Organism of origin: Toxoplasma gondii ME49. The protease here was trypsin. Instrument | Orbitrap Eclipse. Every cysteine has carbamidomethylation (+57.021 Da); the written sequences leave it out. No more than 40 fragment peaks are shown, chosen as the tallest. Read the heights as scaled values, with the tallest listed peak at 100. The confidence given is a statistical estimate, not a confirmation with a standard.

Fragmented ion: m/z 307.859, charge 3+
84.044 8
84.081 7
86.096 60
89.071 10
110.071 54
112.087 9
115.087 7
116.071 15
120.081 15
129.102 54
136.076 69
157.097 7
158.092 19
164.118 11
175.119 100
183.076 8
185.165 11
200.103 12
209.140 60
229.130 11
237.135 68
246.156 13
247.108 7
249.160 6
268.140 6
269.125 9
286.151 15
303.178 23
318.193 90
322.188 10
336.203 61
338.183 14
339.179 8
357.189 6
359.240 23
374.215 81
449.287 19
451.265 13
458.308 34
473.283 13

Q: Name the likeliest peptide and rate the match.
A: HVVLVAQR (prob. 0.99)

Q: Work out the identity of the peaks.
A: [(175.119, "y1"), (303.178, "y2"), (374.215, "y3"), (473.283, "y4"), (237.135, "b2"), (336.203, "b3"), (449.287, "b4"), (158.092, "y1-NH3"), (286.151, "y2-NH3"), (357.189, "y3-NH3"), (318.193, "b3-H2O"), (209.140, "a2"), (200.103, "int. AQ"), (84.044, "immonium Q-NH3"), (86.096, "immonium L/I"), (110.071, "immonium H"), (112.087, "immonium R-NH3")]

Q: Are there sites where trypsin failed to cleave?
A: It has none.